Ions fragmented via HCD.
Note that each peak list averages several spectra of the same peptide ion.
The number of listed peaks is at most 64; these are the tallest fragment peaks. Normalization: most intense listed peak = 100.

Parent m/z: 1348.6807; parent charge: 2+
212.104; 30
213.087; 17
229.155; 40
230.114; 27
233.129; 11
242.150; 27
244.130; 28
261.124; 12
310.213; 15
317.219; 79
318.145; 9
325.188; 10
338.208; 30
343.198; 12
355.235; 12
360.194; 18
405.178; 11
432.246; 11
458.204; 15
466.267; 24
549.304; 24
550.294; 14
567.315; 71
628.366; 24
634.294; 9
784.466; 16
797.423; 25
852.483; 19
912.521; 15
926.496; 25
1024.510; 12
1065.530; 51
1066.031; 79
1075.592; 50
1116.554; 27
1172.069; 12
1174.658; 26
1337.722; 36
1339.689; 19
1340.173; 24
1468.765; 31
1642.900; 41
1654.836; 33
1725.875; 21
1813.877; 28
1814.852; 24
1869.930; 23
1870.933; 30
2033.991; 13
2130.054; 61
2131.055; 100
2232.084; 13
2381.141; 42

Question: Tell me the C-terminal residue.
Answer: The residue is lysine (K).

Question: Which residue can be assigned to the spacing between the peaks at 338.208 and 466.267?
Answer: Measured gap 128.059 versus residue mass 128.059: a match to glutamine (Q).

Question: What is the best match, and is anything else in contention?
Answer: Q(pyro)LIQTPYGSAWMYVYQRPVDGLK - 99%

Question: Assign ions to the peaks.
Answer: 212.104 is internal QT-H2O, 230.114 is internal QT, 233.129 is internal PY-CO, 242.150 is internal IQ, 261.124 is internal PY, 310.213 is a3, 317.219 is y3, 318.145 is internal PYG, 325.188 is internal IQT-H2O, 338.208 is b3, 343.198 is internal IQT, 355.235 is internal LIQ, 405.178 is internal PYGS, 432.246 is y4, 466.267 is b4, 549.304 is b5-H2O, 550.294 is b5-NH3, 567.315 is b5, 628.366 is y6, 784.466 is y7, 912.521 is y8, 1024.510 is b10-H2O, 1065.530 is y18^2+, 1066.031 is y18^2+ 13C, 1075.592 is y9, 1174.658 is y10, 1337.722 is y11, 1339.689 is p-H2O^2+, 1340.173 is p-NH3^2+, 1468.765 is y12, 1654.836 is y13, 1725.875 is y14, 1869.930 is y16, 1870.933 is y16 13C, 2130.054 is y18, 2131.055 is y18 13C

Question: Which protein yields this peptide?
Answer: Gamma-glutamylcyclotransferase family protein YtfP (ytfP, P0AE48), residues 79 to 101.

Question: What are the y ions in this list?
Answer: y3, y4, y6, y7, y8, y9, y10, y11, y12, y13, y14, y16 and y18.

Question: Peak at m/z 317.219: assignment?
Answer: The peak at m/z 317.219 belongs to y3, i.e. the last 3 residues (GLK), charge 1+.

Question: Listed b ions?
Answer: b3, b4 and b5.